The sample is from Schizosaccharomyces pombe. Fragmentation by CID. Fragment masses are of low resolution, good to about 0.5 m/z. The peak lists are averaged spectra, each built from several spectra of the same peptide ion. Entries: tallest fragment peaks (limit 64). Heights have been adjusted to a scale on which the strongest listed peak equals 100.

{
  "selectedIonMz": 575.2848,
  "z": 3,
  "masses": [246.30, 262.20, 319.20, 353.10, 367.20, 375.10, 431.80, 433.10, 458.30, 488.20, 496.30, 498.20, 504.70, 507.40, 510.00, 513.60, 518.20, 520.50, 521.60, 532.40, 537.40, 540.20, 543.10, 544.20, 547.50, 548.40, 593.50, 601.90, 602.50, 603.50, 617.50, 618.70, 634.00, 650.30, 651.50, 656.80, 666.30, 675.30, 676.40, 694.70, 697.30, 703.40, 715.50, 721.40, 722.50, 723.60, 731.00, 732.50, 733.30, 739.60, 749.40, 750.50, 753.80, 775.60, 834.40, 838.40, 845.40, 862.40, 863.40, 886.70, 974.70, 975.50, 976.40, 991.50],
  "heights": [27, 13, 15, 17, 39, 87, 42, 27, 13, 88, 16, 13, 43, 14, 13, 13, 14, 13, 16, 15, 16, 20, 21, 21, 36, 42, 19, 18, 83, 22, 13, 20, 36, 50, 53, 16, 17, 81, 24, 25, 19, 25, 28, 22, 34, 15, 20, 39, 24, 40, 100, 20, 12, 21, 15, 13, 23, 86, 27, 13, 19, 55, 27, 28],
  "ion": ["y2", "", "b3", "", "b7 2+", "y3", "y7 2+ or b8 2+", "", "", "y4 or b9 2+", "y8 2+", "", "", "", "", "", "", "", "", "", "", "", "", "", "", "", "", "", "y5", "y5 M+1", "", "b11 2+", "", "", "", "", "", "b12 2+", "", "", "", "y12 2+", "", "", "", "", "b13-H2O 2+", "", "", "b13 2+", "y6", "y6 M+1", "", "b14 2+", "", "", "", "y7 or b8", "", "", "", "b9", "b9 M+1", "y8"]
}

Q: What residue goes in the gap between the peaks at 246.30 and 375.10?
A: Delta = 128.80; match: glutamate (E) (residue mass 129.04).

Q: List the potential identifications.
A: NGFSNNVELFNLEAR, very high

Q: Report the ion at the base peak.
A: The ion y6 accounts for m/z 749.40: the last 6 residues (FNLEAR), charge 1+.